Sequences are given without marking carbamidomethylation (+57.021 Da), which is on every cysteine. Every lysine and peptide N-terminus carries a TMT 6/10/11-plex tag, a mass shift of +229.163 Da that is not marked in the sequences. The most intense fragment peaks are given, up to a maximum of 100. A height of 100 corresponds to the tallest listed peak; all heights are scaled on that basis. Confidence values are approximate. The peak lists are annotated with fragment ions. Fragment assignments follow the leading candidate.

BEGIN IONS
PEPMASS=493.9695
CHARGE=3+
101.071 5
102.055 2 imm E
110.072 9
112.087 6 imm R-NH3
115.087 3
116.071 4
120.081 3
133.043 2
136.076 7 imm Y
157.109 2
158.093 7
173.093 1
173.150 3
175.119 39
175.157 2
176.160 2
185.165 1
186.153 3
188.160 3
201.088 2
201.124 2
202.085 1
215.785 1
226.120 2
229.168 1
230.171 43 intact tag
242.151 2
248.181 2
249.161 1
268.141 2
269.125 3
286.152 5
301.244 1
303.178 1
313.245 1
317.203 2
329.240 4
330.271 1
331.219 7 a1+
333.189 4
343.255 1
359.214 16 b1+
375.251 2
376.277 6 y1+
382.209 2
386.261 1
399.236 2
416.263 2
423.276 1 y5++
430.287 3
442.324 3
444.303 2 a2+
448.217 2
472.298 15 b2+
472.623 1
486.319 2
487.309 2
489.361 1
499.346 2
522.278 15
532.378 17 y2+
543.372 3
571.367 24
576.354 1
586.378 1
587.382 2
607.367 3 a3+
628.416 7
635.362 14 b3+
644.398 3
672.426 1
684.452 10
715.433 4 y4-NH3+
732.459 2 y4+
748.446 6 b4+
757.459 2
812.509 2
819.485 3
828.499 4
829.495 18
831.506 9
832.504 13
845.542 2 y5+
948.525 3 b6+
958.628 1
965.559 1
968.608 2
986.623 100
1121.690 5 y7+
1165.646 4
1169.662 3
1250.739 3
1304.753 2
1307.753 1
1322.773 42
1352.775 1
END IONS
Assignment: EIYLEARK [45%] or EIYELARK [30%] or none of these [25%]
The peaks leave doubt about the order of one residue pair.

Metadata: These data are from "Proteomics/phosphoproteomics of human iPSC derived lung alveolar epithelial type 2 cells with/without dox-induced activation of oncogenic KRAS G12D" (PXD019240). The sample originates from Homo sapiens. Recorded for this sample: strain: iPSC line with NKX2-1 GFP and SFTPC tdTomato reporters; material: iPSC-derived alveolar epithelial type 2 cells; genotype: doxycycline-inducible KRAS G12D in AAVS1; extract: whole proteome; tmt mix: doxycycline vs vehicle. The protease used was trypsin. Mass spectrometer used: Q Exactive HF-X. Peaks come from MaxQuant's processed lists, in which most multiply charged fragments are given as 1+.